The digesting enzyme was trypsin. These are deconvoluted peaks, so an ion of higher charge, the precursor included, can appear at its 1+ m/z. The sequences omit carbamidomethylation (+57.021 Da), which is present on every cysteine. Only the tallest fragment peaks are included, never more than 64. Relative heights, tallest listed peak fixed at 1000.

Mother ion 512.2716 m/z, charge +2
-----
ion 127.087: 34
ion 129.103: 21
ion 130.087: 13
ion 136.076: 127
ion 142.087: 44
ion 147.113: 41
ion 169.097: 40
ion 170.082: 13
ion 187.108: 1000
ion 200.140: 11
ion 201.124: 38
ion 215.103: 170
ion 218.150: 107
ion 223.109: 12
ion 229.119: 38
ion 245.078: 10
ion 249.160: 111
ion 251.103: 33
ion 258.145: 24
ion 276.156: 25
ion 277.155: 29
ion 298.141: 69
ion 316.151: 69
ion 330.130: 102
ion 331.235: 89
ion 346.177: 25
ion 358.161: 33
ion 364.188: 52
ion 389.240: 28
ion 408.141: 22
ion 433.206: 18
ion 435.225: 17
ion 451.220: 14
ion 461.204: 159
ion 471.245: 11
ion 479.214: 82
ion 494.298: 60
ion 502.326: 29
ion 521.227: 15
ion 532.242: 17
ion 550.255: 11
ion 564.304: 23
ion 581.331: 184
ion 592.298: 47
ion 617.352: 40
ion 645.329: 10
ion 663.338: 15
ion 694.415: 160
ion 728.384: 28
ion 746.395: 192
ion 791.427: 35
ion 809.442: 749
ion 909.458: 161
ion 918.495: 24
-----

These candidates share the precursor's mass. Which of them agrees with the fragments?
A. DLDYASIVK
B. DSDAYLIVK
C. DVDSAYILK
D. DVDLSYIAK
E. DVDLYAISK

(D)
Matched ions (b and y): 2 for A, 1 for B, 5 for C, 9 for D and 6 for E.

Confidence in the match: 99%
Identified fragments: y1-H2O = 129.103, y1-NH3 = 130.087, imm(Y) = 136.076, y1 = 147.113, a2 = 187.108, y2-H2O = 200.140, y2-NH3 = 201.124, b2 = 215.103, y2 = 218.150, internal SY-CO = 223.109, internal DL = 229.119, internal YI-CO = 249.160, internal SY = 251.103, internal YI = 277.155, internal DLS-H2O = 298.141, internal DLS = 316.151, b3 = 330.130, y3 = 331.235, internal LSY-H2O = 346.177, internal LSY = 364.188, internal SYIA = 435.225, internal DLSY = 479.214, y4 = 494.298, y5-NH3 = 564.304, y5 = 581.331, y6 = 694.415, y7-H2O = 791.427, y7 = 809.442